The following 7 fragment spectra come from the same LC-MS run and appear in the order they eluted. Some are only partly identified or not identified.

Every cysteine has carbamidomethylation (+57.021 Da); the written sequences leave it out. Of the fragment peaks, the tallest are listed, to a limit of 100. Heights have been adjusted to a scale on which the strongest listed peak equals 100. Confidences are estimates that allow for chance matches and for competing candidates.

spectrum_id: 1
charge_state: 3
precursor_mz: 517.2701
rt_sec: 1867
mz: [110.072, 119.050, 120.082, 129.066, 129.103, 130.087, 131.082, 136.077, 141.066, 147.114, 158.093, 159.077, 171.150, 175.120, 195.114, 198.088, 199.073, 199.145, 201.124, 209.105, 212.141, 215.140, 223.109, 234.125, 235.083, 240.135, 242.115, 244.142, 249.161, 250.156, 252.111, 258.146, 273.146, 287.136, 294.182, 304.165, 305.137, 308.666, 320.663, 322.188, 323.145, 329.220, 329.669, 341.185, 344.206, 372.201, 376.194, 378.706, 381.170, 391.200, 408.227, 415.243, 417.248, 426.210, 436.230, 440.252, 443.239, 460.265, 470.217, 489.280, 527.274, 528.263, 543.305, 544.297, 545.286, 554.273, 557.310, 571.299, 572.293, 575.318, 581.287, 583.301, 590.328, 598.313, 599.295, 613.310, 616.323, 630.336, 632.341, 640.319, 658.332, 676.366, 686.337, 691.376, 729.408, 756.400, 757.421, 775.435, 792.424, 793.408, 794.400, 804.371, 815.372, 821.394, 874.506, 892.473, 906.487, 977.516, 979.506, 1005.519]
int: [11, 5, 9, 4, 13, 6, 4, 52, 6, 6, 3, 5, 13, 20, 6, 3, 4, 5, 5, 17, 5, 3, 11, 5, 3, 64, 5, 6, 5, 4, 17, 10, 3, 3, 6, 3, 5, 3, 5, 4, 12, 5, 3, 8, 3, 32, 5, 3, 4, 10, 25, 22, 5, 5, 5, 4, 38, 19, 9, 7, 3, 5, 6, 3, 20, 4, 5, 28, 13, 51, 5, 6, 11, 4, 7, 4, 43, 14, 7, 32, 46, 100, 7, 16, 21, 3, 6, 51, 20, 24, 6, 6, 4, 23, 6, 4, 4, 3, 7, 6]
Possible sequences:
1) RSQAQSYIAHNFK (high)
Calculated monoisotopic mass: 1548.7797 Da | Cleavages seen: 11 of 12
Assignments: Imm-H 110.072; Imm-F 120.082; y1-18 129.103; y1-17 130.087; Imm-Y 136.077; y1 147.114; b2 244.142; y4^2 273.146; SQA internal 287.136; y2 294.182; y5^2 308.666; b6-18^2 320.663; IAH internal 322.188; b6^2 329.669; a3 344.206; b3 372.201; y3-17 391.200; y3 408.227; a4 415.243; b4-17 426.210; IAHN internal 436.230; b4 443.239; AHNF internal 470.217; y4-18 527.274; y4-17 528.263; a5 543.305; y4 545.286; b5-17 554.273; b5 571.299; y10-17^2 581.287; y5-17 599.295; y5 616.323; a6 630.336; b6-18 640.319; b6 658.332; y6 729.408; b7-17 804.371; b7 821.394; y7 892.473; a9 977.516; y8 979.506; b9 1005.519

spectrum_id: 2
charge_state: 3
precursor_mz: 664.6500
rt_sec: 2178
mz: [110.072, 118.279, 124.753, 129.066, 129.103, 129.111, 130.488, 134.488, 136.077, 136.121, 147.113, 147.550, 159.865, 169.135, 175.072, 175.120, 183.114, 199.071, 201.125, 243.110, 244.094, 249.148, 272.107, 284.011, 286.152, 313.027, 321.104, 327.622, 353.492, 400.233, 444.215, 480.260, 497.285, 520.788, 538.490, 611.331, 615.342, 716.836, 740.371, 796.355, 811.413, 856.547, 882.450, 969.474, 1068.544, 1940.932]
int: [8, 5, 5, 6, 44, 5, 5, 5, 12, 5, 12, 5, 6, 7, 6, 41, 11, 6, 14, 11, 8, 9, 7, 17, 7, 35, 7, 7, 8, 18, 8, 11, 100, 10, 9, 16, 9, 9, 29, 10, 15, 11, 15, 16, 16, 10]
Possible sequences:
1) SSSSSSSNSLVSAAENPPQR (high)
Calculated monoisotopic mass: 1990.9192 Da | Cleavages seen: 10 of 19
Assignments: b2 175.072; y1 175.120; SL-18 internal 183.114; SL internal 201.125; b3-18 244.094; y4^2 249.148; y2-17 286.152; y3 400.233; y4-17 480.260; y4 497.285; y5 611.331; y6 740.371; y7 811.413; y8 882.450; y9 969.474; y10 1068.544

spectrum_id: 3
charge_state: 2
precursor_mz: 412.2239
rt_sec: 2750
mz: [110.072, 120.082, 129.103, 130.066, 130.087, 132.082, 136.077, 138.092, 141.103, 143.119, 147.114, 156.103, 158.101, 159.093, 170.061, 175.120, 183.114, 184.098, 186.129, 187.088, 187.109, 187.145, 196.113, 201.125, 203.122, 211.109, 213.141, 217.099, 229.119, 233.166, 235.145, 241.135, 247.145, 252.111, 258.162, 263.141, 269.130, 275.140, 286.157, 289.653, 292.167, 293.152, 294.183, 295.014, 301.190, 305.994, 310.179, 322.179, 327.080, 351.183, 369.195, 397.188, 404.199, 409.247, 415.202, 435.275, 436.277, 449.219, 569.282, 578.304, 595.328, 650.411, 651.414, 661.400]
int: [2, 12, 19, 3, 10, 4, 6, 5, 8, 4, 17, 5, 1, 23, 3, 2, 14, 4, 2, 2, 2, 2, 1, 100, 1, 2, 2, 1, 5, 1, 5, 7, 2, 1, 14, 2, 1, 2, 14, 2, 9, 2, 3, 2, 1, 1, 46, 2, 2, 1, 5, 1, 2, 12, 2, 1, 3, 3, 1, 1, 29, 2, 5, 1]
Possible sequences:
1) DLWVYK (fairly high)
Calculated monoisotopic mass: 822.4276 Da | Cleavages seen: 4 of 5
Assignments: y1-18 129.103; y1-17 130.087; Imm-Y 136.077; y1 147.114; Imm-W 159.093; a2 201.125; b2-18 211.109; b2 229.119; VY-28 internal 235.145; WV-28 internal 258.162; VY internal 263.141; WV internal 286.157; y4-17^2 289.653; y2-18 292.167; y2-17 293.152; y2 310.179; b3-18 397.188; y3 409.247; b3 415.202; WVY internal 449.219; y4-17 578.304; y4 595.328

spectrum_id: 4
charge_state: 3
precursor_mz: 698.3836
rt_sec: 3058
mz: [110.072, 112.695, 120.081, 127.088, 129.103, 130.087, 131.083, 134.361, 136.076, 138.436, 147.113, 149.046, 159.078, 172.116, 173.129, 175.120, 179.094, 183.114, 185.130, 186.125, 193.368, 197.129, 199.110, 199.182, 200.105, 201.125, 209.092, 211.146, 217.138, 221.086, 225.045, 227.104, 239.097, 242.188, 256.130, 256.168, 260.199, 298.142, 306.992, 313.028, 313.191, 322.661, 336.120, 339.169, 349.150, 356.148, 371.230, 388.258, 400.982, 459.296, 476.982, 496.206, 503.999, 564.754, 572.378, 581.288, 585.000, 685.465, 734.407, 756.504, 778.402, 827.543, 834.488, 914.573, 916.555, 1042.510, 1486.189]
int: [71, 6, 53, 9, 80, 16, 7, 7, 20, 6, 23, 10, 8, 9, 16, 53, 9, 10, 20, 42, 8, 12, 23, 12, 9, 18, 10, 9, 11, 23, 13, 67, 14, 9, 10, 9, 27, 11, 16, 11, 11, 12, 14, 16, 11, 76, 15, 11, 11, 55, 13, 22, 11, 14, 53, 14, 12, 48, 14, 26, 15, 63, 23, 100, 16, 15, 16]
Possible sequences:
1) TGPEELKDTAHSAALLAQLK (high)
Calculated monoisotopic mass: 2092.1164 Da | Cleavages seen: 12 of 19
Assignments: Imm-H 110.072; y1-18 129.103; y1-17 130.087; a2 131.083; y1 147.113; b2 159.078; y2-18 242.188; b3 256.130; AAL internal 256.168; y2 260.199; LAQ internal 313.191; PEE internal 356.148; y3-17 371.230; y3 388.258; y4 459.296; b5-18 496.206; y5 572.378; b11-18^2 581.288; y6 685.465; y7 756.504; y8 827.543; y9 914.573; b10 1042.510

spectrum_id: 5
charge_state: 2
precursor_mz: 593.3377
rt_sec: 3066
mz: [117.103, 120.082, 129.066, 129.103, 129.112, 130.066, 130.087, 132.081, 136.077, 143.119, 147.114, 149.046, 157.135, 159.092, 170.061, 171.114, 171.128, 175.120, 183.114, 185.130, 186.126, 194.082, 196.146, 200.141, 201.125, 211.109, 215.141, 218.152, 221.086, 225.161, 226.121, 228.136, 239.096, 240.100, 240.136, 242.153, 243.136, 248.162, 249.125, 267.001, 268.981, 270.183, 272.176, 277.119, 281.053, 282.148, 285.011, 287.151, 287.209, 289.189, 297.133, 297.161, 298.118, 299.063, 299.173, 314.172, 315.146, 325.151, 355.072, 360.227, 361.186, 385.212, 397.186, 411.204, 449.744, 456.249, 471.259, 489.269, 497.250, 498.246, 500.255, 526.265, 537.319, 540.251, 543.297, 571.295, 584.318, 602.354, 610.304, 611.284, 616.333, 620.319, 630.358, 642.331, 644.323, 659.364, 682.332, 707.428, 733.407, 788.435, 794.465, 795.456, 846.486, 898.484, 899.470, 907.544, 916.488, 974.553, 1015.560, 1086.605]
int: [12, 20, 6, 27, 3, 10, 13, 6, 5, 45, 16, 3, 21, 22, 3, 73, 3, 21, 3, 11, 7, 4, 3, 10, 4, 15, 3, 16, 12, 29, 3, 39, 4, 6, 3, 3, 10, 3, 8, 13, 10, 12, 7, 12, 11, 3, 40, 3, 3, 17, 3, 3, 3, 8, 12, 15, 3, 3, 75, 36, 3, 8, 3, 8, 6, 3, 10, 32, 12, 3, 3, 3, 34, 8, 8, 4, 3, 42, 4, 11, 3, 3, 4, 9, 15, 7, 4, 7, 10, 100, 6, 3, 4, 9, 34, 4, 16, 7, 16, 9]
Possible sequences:
1) VAVQWLEAAAK (high)
Calculated monoisotopic mass: 1184.6554 Da | Cleavages seen: 10 of 10
Assignments: y1-18 129.103; y1-17 130.087; a2 143.119; y1 147.114; Imm-W 159.092; b2 171.114; y2-18 200.141; y2-17 201.125; LE-28 internal 215.141; y2 218.152; VQ internal 228.136; LE internal 243.136; b3 270.183; QW-28 internal 287.151; y3 289.189; AVQ internal 299.173; LEA internal 314.172; QW internal 315.146; y4 360.227; LEAA internal 385.212; y8-18^2 449.744; y5-18 471.259; y5 489.269; WLEA internal 500.255; b5 584.318; y6 602.354; y7 788.435; y8-18 898.484; y8-17 899.470; y8 916.488; y9 1015.560; y10 1086.605

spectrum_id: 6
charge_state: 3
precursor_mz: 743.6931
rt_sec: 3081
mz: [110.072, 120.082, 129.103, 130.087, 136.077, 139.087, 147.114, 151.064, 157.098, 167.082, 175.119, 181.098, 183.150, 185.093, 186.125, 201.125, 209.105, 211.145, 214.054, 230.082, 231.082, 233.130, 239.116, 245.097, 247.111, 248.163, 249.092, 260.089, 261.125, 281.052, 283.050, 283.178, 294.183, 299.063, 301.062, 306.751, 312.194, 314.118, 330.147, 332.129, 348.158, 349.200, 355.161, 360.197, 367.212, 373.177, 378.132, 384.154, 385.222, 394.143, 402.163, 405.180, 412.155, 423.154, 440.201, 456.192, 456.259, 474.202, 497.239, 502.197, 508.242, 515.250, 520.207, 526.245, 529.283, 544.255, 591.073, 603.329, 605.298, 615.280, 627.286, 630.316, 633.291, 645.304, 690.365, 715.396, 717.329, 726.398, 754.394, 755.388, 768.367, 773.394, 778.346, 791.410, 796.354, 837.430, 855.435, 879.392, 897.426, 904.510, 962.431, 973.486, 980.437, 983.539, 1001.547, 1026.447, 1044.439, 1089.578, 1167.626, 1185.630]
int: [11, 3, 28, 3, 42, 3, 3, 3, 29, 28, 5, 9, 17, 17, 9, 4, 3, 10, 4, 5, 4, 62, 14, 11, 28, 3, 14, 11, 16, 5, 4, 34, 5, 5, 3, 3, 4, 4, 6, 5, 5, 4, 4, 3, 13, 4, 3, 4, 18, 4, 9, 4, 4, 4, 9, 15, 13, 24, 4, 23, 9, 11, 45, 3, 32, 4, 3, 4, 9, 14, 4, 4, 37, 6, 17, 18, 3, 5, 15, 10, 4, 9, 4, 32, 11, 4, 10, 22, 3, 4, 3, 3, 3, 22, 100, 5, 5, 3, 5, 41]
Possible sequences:
1) PYSGDIYTM[Oxidation]PSPLTSFAHTK (high)
Calculated monoisotopic mass: 2228.0460 Da | Cleavages seen: 15 of 19
Assignments: Imm-H 110.072; Imm-F 120.082; y1-18 129.103; y1-17 130.087; Imm-Y 136.077; y1 147.114; PS-28 internal 157.098; PS-18 internal 167.082; PL-28 internal 183.150; PS internal 185.093; AH internal 209.105; PL internal 211.145; TM[Oxidation]-18 internal 231.082; a2 233.130; HT internal 239.116; M[Oxidation]P internal 245.097; y2 248.163; TM[Oxidation] internal 249.092; SGD internal 260.089; b2 261.125; PLT-18 internal 294.183; PLT internal 312.194; M[Oxidation]PS-18 internal 314.118; b3-18 330.147; M[Oxidation]PS internal 332.129; b3 348.158; y3-18 367.212; y3 385.222; YTM[Oxidation]-18 internal 394.143; b4 405.180; YTM[Oxidation] internal 412.155; YSGD internal 423.154; y4 456.259; b5-18 502.197; b5 520.207; y5 603.329; a6 605.298; b6-18 615.280; b6 633.291; y6 690.365; y7-18 773.394; b7-18 778.346; y7 791.410; b7 796.354; y15^2 855.435; b8-18 879.392; b9-64 980.437; y9-18 983.539; y9 1001.547; b9 1044.439; y11-18 1167.626; y11 1185.630

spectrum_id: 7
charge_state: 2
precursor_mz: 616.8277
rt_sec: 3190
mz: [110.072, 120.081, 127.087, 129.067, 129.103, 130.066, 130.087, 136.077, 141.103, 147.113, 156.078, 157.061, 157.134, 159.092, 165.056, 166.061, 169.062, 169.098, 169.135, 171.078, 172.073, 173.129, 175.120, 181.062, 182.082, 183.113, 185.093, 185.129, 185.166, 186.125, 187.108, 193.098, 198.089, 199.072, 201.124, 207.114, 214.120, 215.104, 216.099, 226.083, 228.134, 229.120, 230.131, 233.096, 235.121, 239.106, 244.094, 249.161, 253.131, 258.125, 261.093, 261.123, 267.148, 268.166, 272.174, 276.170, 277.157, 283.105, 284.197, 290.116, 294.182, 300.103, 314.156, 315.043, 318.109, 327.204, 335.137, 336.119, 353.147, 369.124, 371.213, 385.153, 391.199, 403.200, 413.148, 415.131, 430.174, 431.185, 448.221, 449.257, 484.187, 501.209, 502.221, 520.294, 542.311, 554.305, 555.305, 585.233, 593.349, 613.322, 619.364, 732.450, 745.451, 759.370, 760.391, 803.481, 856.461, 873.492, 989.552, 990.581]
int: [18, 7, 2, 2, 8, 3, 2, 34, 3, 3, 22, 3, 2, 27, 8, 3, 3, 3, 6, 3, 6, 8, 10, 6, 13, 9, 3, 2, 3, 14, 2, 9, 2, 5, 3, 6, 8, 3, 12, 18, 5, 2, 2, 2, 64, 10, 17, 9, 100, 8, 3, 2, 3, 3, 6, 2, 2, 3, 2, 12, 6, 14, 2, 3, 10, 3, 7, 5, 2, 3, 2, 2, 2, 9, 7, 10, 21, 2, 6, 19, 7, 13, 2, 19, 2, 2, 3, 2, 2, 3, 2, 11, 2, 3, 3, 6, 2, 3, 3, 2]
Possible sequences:
1) NQ[Deamidated]WALVAPVPH (low)
2) N[Deamidated]QWALVAPVPH (low)
Assignments (top candidate): Imm-H 110.072; AP-28 internal 141.103; y1 156.078; AL-28 internal 157.134; Imm-W 159.092; AP internal 169.098; AL internal 185.129; a2 216.099; b2-18 226.083; WA-28 internal 230.131; y2-18 235.121; b2 244.094; y2 253.131; WA internal 258.125; VAP internal 268.166; ALV internal 284.197; PVP internal 294.182; WAL internal 371.213; b3-17 413.148; b3 430.174; y4 449.257; b4-17 484.187; b4 501.209; y5 520.294; y6 619.364; y7 732.450; y8 803.481; y9 989.552

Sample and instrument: Species of origin: Homo sapiens. Fragmentation type: HCD.